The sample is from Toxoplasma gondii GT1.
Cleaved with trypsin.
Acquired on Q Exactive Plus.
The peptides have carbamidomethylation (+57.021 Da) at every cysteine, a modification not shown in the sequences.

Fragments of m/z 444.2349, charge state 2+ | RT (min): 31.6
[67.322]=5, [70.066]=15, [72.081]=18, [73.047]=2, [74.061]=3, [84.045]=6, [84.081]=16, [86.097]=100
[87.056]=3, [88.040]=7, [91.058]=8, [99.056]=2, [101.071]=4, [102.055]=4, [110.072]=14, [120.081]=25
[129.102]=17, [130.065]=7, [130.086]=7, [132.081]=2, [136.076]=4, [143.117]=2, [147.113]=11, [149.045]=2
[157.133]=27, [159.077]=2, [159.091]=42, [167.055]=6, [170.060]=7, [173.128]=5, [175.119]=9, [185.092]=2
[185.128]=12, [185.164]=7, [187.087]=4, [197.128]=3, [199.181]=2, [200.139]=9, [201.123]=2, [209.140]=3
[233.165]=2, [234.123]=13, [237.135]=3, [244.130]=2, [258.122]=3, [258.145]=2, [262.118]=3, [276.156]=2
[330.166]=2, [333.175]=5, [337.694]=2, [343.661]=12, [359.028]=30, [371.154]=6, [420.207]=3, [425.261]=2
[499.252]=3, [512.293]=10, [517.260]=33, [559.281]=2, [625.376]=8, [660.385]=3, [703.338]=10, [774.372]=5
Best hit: LAWPSGEK [confident, 99%]
Calculated monoisotopic mass: 886.4549 Da
Matched intensity: 58%
Cleavages seen: 7 of 7
Protein: Uncharacterized protein (TGGT1_265520, S7UHZ7)
Residues: 21-28
Organism: Toxoplasma gondii
Measured neutral mass: 886.455 Da
Residues the ladder does not order: none
Interpreted peaks: 86.10 [immonium L/I], 159.09 [immonium W], 517.26 [y5], 157.13 [a2], 129.10 [y1-H2O], 84.08 [immonium K-NH3], 70.07 [immonium P], 185.13 [b2], 343.66 [y6-NH3²⁺], 147.11 [y1], 703.34 [y6], 130.09 [y1-NH3], 84.05 [immonium E-H2O], 371.15 [PSGE internal], 333.18 [y3], 774.37 [y7], 102.06 [immonium E], 258.12 [AW internal], 420.21 [y4], 499.25 [y5-H2O], 258.15 [y2-H2O], 185.09 [PS internal], 276.16 [y2]